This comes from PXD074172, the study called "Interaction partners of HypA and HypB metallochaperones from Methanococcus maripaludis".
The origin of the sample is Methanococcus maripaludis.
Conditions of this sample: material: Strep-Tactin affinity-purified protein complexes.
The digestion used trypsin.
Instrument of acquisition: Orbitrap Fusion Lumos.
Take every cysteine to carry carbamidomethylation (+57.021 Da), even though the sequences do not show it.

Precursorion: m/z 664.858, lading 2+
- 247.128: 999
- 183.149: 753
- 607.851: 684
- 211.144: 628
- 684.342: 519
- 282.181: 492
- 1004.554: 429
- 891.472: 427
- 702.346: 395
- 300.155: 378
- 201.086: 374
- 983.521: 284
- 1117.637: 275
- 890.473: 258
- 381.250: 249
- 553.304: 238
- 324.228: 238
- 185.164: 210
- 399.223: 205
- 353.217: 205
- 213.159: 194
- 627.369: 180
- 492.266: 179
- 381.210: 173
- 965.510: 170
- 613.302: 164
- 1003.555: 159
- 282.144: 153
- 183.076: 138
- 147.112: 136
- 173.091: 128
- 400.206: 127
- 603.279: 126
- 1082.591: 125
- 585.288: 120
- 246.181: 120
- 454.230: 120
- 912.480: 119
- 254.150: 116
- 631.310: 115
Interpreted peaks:
247.128 y(2)
627.369 y(6)
201.086 b(2)
300.155 b(3)
399.223 b(4)
631.310 b(6)
702.346 b(7)
912.480 b(9)
983.521 b(10)
1082.591 b(11)
183.076 b(2)-H2O
282.144 b(3)-H2O
381.210 b(4)-H2O
613.302 b(6)-H2O
684.342 b(7)-H2O
965.510 b(10)-H2O
173.091 a(2)
183.149 int. PI-CO
185.164 int. VL-CO
211.144 int. PI
213.159 int. VL
282.181 int. API
353.217 int. APIA
381.250 int. PIAV
Candidate sequences:
#1 EAVVMTAPIAVLD, probability 0.99
Modified residues: none; Formula: C59H101N13O19S; Matched intensity: 66%; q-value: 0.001; Order not shown by the fragments: E1-A2, M5-T6, P8-I9, L12-D13